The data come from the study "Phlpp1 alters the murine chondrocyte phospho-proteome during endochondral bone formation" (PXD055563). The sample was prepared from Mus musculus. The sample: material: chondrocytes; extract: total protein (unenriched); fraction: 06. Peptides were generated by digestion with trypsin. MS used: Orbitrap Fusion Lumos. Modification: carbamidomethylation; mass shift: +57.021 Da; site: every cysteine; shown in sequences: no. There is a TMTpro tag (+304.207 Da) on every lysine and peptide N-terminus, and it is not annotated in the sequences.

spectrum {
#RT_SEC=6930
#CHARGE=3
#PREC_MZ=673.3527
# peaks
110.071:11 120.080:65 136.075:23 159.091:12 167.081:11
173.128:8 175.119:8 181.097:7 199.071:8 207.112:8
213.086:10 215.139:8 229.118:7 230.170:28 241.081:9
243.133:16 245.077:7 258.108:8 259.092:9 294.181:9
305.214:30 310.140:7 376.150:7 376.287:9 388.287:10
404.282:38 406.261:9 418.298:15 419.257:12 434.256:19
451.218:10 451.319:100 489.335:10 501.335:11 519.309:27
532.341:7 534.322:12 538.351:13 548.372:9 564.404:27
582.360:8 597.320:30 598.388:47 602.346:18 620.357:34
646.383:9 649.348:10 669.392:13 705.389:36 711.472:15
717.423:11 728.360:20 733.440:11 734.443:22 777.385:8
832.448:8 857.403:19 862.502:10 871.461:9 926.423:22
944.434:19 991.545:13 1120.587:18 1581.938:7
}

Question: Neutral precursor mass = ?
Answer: 2017.036 Da, where the mass equals 3 times (m/z − 1.00728).

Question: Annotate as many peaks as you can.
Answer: 451.319 = y1, 598.388 = y2, 711.472 = y3, 434.256 = b1, 597.320 = b2, 728.360 = b3, 857.403 = b4, 944.434 = b5, 926.423 = b5-18, 406.261 = a1, 120.080 = Imm-F, 136.075 = Imm-Y, 305.214 = intact tag

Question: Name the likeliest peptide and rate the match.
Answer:
1. EYMESFESIFK: 0.99

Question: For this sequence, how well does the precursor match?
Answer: Theory gives m/z 673.3527; the error is then 0.0 ppm.

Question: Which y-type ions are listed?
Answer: y1, y2 and y3.